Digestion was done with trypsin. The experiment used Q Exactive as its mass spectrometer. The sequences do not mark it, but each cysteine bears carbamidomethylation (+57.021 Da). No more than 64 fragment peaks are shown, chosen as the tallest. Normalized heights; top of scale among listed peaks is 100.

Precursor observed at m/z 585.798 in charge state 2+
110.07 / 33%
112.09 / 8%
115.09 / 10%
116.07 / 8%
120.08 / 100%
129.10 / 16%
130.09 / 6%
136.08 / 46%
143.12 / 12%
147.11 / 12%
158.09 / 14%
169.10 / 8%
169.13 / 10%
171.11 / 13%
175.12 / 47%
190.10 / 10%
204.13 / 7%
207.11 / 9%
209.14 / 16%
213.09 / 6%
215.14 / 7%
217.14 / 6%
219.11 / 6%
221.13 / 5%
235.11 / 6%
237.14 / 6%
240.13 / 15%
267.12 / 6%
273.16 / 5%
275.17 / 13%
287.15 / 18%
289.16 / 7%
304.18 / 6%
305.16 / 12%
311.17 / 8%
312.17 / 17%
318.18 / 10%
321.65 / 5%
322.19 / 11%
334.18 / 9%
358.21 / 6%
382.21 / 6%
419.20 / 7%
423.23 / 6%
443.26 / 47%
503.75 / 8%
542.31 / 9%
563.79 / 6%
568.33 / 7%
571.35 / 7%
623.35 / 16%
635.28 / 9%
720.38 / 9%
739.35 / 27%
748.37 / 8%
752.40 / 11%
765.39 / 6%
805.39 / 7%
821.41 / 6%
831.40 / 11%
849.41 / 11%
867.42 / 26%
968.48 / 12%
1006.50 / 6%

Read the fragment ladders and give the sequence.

The neutral mass is 1169.581 Da for the 2+ precursor at m/z 585.798.

Beginning at water plus a proton (19.018), read the y ions from the C-terminus:
y1 175.12: +156.10 = R
y2 322.19: +147.07 = F
y3 423.23: +101.04 = T
y5 623.35: +200.12 = possibly L/I + S, or T + V (order not shown)
y6 752.40: +129.05 = E
y7 867.42: +115.02 = D
The whole peptide (MH+) lies 303.17 above the last y ion, matching possibly F + R (order not shown)

b series | from N-terminus | start H+ (1.007):
b2 304.18: +303.17 = possibly F + R (order not shown)
b3 419.20: +115.02 = D
b5 635.28: +216.08 = possibly D + T, or E + S (order not shown)
b6 748.37: +113.09 = L/I
b7 849.41: +101.04 = T
From the final b ion to the full peptide (MH+, water subtracted): 303.17 = possibly F + R (order not shown)

From b 635.28, y 623.35 and the neutral mass: 87.03 = S

Reading, N- to C-terminus: (303.17 Da)DESLTFR (unresolved stretches are given as masses). L is written for L/I.

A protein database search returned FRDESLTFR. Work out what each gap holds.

The gap of 303.17 is FR, calculated 303.170.
The whole peptide comes to 1169.583 Da, against 1169.581 measured.

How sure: 99%
Peaks accounted for: 120.08: imm F; 175.12: y1; 867.42: y7; 287.15: b2-17; 623.35: y5; 158.09: y1-17; 305.16: y2-17; 752.40: y6; 322.19: y2; 849.41: b7; 831.40: b7-18; 635.28: b5; 748.37: b6; 503.75: y8-17(2+); 112.09: imm R-17; 419.20: b3; 821.41: a7; 304.18: b2; 423.23: y3; 1006.50: y8-17